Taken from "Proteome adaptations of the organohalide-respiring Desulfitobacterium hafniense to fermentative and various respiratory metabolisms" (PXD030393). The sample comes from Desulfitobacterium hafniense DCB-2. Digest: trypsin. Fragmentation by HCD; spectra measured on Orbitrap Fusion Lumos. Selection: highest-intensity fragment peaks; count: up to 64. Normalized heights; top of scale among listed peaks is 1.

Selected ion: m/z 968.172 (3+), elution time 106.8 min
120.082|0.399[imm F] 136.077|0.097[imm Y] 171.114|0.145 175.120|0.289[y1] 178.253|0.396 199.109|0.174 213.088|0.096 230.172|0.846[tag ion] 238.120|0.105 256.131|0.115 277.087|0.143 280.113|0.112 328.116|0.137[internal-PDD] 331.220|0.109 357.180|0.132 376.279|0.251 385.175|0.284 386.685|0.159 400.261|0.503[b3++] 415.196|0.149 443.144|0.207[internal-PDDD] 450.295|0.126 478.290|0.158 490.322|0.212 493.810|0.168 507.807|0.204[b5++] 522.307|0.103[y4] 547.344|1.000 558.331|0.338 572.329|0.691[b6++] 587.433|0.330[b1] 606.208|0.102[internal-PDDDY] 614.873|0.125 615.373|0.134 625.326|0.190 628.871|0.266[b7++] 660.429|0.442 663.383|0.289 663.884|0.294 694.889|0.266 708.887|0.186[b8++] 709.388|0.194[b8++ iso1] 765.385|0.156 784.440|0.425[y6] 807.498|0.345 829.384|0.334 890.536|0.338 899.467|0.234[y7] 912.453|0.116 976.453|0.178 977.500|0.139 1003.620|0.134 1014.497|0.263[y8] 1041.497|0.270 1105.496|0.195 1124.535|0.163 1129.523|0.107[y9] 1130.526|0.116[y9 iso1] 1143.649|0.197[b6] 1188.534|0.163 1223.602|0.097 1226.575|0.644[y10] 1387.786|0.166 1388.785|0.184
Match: (tmt)-K(tmt)PDSQEIC(cam)FIPDDDYVSFIR, confident
Molecular formula: C125[13C]8H202N28[15N]2O40S
Calculated mass: 2901.4624 Da
Share of listed intensity explained: 42%
Backbone bonds with an ion: 13 of 19